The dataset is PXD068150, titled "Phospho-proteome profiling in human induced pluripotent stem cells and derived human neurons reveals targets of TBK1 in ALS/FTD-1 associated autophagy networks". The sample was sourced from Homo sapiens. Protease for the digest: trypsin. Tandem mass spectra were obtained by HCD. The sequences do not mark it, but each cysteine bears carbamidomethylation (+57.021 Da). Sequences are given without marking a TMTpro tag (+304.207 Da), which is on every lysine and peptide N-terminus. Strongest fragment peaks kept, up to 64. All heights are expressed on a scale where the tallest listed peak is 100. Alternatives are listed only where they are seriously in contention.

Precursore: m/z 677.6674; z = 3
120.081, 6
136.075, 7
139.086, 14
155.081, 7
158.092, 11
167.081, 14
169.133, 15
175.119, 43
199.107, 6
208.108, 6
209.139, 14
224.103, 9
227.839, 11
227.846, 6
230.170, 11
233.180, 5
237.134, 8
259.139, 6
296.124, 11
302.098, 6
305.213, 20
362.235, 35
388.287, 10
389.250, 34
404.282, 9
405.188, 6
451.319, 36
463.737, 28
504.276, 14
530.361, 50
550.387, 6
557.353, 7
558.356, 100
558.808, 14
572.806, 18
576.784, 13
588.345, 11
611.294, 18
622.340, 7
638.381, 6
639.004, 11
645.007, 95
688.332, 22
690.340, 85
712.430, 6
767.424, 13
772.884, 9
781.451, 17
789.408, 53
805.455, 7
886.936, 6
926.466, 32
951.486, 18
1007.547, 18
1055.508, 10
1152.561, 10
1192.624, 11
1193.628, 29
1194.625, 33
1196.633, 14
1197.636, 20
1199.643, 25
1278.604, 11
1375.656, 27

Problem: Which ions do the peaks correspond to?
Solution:
| m/z | ion |
|---|---|
| 175.119 | y1 +R |
| 389.250 | y3 +LT |
| 504.276 | y4 +D |
| 690.340 | y6 +GE |
| 789.408 | y7 +V |
| 926.466 | y8 +H |
| 463.737 | y8²⁺ |
| 1055.508 | y9 +E |
| 1152.561 | y10 +P |
| 576.784 | y10²⁺ |
| 362.235 | b1 +G |
| 558.356 | b3 +PV |
| 712.430 | b5 +PG |
| 158.092 | y1-NH3 |
| 259.139 | y2-NH3 |
| 611.294 | y11-H3PO4²⁺ |
| 1278.604 | y12-H3PO4 |
| 1375.656 | y13-H3PO4 |
| 688.332 | y13-H3PO4²⁺ |
| 781.451 | b6-H3PO4 |
| 1007.547 | b8-H3PO4 |
| 572.806 | b9-H3PO4²⁺ |
| 622.340 | b10-H3PO4²⁺ |
| 772.884 | b13-H3PO4²⁺ |
| 530.361 | a3 |
| 645.007 | p-H3PO4³⁺ |
| 155.081 | int(PG) |
| 209.139 | int(HV-CO) |
| 237.134 | int(HV) |
| 302.098 | int(GED) |
| 305.213 | whole tag |

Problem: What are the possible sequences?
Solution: GPVPGS[Phospho]PEHVGEDLTR (99%)

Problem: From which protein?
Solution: Proline-rich protein 35 (PRR35, P0CG20), residues 395 to 410.